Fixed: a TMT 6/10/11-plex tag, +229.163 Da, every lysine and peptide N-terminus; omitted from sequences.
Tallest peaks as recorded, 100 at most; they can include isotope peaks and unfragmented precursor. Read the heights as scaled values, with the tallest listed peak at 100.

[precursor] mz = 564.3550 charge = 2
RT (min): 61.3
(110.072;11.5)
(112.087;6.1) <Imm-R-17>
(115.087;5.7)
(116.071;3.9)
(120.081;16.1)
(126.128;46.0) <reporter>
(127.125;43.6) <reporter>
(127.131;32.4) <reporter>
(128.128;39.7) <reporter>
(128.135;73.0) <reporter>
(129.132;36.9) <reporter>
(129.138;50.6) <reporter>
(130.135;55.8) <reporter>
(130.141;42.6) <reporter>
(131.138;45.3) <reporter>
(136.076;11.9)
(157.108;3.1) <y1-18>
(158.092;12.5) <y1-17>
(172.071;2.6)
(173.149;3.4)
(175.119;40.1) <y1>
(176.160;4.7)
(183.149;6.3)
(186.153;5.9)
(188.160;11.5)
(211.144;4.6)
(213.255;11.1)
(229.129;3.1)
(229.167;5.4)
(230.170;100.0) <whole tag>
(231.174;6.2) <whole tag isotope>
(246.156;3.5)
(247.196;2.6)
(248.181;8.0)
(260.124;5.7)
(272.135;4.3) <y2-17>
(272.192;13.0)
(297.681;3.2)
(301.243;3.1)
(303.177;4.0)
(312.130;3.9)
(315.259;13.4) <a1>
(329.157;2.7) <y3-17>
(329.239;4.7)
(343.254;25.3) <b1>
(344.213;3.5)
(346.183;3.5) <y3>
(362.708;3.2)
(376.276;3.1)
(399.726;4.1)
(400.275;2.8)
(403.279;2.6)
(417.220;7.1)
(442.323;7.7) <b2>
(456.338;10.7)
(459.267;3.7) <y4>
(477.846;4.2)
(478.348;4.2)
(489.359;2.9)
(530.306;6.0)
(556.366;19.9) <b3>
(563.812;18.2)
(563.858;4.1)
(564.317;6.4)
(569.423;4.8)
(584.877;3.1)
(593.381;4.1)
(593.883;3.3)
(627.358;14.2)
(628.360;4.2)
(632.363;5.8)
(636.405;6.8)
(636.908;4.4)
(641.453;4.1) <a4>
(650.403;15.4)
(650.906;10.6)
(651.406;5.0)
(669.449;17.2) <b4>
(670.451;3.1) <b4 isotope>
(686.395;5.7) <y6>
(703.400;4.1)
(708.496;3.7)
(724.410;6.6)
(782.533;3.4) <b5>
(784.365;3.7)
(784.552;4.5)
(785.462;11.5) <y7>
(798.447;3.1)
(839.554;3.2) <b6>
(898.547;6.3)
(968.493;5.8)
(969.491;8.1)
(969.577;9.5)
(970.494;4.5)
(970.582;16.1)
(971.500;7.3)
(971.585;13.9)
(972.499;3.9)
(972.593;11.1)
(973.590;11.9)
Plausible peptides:
  LVNIIGNR: 99%
Mods: only the fixed ones; Precursor mass error: -6.3 ppm; Cleavages seen: 7 of 7; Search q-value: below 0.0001

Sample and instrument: The sample was sourced from Equus caballus. The digestion used trypsin. MS/MS acquired on Q Exactive HF.